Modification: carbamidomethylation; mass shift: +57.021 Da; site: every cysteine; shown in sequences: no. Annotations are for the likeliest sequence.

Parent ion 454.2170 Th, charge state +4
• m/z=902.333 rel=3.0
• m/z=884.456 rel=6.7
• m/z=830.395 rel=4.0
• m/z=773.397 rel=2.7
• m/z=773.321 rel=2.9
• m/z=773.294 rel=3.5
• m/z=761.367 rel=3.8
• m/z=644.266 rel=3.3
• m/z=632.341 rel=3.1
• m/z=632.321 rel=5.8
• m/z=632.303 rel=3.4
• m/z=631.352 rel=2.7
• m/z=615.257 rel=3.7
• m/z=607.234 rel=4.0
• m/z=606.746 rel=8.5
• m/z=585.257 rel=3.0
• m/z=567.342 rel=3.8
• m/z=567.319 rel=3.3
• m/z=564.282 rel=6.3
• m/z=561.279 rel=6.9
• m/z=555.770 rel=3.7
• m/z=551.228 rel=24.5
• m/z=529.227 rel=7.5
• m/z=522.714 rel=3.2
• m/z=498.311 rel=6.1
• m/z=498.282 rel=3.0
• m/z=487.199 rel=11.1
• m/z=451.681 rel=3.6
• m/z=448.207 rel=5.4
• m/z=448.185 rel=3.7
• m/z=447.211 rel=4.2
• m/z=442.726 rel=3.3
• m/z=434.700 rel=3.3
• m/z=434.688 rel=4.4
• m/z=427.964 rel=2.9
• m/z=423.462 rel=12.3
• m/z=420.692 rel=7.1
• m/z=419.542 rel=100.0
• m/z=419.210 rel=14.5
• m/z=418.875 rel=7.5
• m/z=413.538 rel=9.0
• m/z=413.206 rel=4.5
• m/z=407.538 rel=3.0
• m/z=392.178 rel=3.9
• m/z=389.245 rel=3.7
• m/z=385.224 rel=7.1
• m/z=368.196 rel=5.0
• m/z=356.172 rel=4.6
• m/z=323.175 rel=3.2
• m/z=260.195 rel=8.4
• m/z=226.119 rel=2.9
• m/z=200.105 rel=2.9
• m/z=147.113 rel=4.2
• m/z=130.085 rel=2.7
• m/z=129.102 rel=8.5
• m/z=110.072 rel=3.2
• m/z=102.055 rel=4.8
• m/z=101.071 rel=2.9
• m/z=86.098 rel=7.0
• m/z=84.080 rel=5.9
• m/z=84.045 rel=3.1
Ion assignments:
84.045: imm E-H2O
84.080: imm K-NH3
86.098: imm L/I
101.071: imm Q
102.055: imm E
110.072: imm H
200.105: int(GAA)
368.196: b4-NH3
385.224: b4
392.178: y3
451.681: y7(2+)
487.199: y8(2+)
498.311: b5
522.714: y9(2+)
529.227: y4
551.228: y10(2+)
567.319: b6-H2O
606.746: y11-NH3(2+)
615.257: y11(2+)
644.266: y5
773.294: y6
902.333: y7
Putative peptide: KAGQLSQGAAEEDHGCR (highly likely)
Formula: C71H116N26O28S; Precursor mass error: +11.9 ppm; Intensity explained: 31%; Precursor neutral mass: 1812.839 Da; Residues whose order the peaks leave open: K1-Q4, G15-R17

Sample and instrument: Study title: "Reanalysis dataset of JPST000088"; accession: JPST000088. Organism: Homo sapiens. The proteins had been digested by trypsin. Measurements were performed with TripleTOF 5600 as the instrument.